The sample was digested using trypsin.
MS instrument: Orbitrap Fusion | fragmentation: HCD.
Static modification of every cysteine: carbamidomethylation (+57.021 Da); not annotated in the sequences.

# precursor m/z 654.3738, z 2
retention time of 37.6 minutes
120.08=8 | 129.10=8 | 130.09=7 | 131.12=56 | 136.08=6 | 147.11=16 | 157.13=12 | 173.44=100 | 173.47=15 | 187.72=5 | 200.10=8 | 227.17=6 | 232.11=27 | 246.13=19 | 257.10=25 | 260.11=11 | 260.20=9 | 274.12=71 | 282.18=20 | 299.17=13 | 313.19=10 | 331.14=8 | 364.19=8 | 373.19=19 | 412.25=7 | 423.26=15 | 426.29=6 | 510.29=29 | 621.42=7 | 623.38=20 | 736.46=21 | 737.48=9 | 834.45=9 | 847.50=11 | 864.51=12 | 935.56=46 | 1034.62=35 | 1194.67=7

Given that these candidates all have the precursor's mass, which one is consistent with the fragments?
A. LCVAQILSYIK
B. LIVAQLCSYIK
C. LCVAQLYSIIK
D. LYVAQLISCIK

A = LCVAQILSYIK. Matched b and y ions: 12 for A, 6 for B, 10 for C and 3 for D.

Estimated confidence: 99%
Peak labels: 129.10 (y(1)-H2O), 130.09 (y(1)-NH3), 136.08 (imm Y), 147.11 (y(1)), 200.10 (internal AQ), 227.17 (internal IL), 232.11 (internal CV-CO), 246.13 (a(2)), 260.11 (internal CV), 260.20 (y(2)), 274.12 (b(2)), 299.17 (internal VAQ), 313.19 (internal AQI), 331.14 (internal CVA), 364.19 (internal LSY), 373.19 (b(3)), 412.25 (internal VAQI), 423.26 (y(3)), 510.29 (y(4)), 623.38 (y(5)), 736.46 (y(6)), 847.50 (y(7)-NH3), 864.51 (y(7)), 935.56 (y(8)), 1034.62 (y(9)), 1194.67 (y(10))